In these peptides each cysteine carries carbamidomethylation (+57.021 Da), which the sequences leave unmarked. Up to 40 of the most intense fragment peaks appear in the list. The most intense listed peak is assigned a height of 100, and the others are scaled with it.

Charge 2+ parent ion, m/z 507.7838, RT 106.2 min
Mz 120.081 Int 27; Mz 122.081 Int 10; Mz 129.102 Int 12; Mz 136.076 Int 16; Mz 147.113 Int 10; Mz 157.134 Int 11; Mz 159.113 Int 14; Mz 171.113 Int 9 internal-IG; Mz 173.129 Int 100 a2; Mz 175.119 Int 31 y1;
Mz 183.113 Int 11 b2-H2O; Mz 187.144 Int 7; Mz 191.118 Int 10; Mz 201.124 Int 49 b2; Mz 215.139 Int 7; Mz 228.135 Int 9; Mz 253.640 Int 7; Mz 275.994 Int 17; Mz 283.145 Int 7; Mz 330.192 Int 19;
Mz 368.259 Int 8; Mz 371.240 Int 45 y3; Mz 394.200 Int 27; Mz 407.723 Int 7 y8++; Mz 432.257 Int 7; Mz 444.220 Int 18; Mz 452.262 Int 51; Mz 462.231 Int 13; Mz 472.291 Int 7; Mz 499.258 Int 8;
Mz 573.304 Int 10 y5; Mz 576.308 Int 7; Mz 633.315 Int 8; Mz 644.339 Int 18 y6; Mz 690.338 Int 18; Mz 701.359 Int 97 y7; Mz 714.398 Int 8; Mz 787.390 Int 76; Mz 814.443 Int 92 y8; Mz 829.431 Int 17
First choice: TVIGASDPVR
Estimated confidence: 0.99
Modifications: none
Formula: C43H75N13O15
Calculated mass: 1013.5506 Da
Precursor error: +2.5 ppm
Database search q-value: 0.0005
From protein: Putative cytochrome P450 135B1 (cyp135B1, P9WPM9)
Location: 156-165
Precursor neutral mass: 1013.553 Da

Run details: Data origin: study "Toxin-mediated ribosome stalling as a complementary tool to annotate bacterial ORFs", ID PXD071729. Sample origin: Mycobacterium tuberculosis H37Rv. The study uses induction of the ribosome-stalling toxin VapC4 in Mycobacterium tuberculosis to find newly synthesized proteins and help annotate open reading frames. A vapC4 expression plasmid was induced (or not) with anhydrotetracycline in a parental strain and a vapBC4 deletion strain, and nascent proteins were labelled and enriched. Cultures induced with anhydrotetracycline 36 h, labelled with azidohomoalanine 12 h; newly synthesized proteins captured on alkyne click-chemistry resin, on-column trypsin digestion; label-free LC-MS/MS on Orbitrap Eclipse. The protease used was trypsin. Acquisition was done on Orbitrap Eclipse.